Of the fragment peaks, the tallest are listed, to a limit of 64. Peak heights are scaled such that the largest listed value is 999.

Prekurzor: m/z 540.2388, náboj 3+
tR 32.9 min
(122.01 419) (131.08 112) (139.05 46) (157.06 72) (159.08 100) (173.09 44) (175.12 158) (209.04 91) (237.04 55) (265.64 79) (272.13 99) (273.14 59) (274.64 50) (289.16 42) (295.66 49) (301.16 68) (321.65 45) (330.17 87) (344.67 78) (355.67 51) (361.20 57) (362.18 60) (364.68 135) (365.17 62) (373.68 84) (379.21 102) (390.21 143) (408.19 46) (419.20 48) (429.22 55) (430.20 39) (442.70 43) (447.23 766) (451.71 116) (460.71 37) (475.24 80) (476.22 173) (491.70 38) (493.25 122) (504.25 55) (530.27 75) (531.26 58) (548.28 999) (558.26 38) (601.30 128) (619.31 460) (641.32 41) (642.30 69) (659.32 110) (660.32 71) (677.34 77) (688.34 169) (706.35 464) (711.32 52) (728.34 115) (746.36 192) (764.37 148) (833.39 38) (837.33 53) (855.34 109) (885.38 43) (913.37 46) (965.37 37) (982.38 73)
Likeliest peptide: QLHGGPSSC[Methylthio]SATGTNR (prob. 99%)
Precursor mass error: -2.6 ppm
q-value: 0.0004
Protein: Protease 1 (P15636)
Protein positions: 413-428
Organism: Achromobacter lyticus
Termini: one end was not made by the enzyme
Fragment ions: SA-CO internal at 131.08; SA internal at 159.08; AT internal at 173.09; y1 at 175.12; SC[Methylthio]-CO internal at 209.04; SC[Methylthio] internal at 237.04; y5-H2O(2+) at 265.64; y2-NH3 at 272.13; y5(2+) at 274.64; y2 at 289.16; b6(2+) at 295.66; y6-H2O(2+) at 301.16; b7-H2O(2+) at 330.17; y7-H2O(2+) at 344.67; b3-H2O at 361.20; b3-NH3 at 362.18; b8-H2O(2+) at 373.68; b3 at 379.21; y3 at 390.21; b4-NH3 at 419.20; y4-H2O at 429.22; y4-NH3 at 430.20; y4 at 447.23; b5-H2O at 475.24; b5-NH3 at 476.22; b10-H2O(2+) at 491.70; b5 at 493.25; y5-H2O at 530.27; y5 at 548.28; y6-H2O at 601.30; y6 at 619.31; b7-H2O at 659.32; b7-NH3 at 660.32; b7 at 677.34; y7-H2O at 688.34; y7 at 706.35; b8-H2O at 746.36; b8 at 764.37; y8-H2O at 837.33; y8 at 855.34; b9 at 913.37; b10-H2O at 982.38

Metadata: The sample was sourced from Marchantia polymorpha. The digestion used trypsin. MS/MS on Orbitrap Exploris 480, fragmentation by HCD.